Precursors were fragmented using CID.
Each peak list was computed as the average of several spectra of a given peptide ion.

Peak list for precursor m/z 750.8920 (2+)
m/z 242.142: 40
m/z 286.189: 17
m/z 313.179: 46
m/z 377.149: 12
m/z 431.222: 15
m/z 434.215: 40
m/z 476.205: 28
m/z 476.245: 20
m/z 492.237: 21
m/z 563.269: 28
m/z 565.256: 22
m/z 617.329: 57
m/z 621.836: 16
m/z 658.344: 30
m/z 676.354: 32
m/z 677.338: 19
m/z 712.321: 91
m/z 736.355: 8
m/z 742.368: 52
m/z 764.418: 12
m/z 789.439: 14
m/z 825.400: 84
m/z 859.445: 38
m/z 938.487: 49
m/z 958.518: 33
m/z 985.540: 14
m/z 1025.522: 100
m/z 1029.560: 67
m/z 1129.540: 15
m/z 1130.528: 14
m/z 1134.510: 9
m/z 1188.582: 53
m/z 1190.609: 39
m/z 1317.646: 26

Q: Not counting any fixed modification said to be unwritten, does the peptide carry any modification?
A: Modifications to report: none.

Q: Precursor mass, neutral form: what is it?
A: 1499.769 Da = 2 × (m/z − 1.00728).

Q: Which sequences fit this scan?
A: LAGAYSLLFMTADK (prob. 99%)

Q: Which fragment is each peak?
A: b3 242.142; b4 313.179; y4 434.215; b5 476.245; b6 563.269; y5 565.256; b7-H2O 658.344; b7 676.354; y6 712.321; precursor-NH3^2 742.368; b8 789.439; y7 825.400; y8 938.487; y9 1025.522; y10 1188.582

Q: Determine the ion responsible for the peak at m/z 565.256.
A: The ion observed at m/z 565.256 is y5. It represents the last 5 residues (MTADK), charge 1+.

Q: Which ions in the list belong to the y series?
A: y4, y5, y6, y7, y8, y9 and y10.

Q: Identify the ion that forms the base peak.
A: The peak at m/z 1025.522 comes from y9, that is, the last 9 residues (SLLFMTADK), charge 1+.